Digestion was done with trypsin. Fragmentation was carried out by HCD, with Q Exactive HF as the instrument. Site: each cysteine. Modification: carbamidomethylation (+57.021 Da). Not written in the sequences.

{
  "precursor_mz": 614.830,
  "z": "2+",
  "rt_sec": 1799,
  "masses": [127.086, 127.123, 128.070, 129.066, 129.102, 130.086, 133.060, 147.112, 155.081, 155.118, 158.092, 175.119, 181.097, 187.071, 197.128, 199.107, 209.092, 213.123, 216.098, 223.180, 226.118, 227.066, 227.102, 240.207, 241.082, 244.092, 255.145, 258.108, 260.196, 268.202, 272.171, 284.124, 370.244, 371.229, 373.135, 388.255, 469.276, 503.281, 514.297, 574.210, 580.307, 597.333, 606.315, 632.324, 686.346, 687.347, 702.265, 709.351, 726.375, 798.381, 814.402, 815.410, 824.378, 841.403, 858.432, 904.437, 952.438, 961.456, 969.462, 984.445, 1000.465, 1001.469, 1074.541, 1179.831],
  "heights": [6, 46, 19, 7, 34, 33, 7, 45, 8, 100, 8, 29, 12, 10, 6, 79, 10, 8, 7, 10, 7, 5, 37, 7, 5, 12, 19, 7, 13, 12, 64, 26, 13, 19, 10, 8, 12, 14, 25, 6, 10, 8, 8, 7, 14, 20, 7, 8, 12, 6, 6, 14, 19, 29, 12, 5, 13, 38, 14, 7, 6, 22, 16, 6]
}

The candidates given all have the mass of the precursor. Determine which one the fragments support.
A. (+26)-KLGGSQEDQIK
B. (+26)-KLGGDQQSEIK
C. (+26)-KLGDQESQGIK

The answer is A. b and y ions that find a matching peak: 15 for A, 8 for B and 8 for C.

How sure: 0.90
Peak labels:
mz,ion
127.12,a1
129.10,y1-H2O
130.09,y1-NH3
147.11,y1
155.12,b1
216.10,int. SQ
240.21,a2
244.09,int. DQ
258.11,int. QE
260.20,y2
268.20,b2
370.24,y3-H2O
371.23,y3-NH3
373.14,int. QED
388.26,y3
469.28,b5
503.28,y4
580.31,b6-NH3
597.33,b6
606.32,precursor-NH3^2
632.32,y5
709.35,b7-NH3
726.38,b7
824.38,b8-NH3
841.40,b8
904.44,y8
952.44,b9-NH3
961.46,y9
969.46,b9
1074.54,y10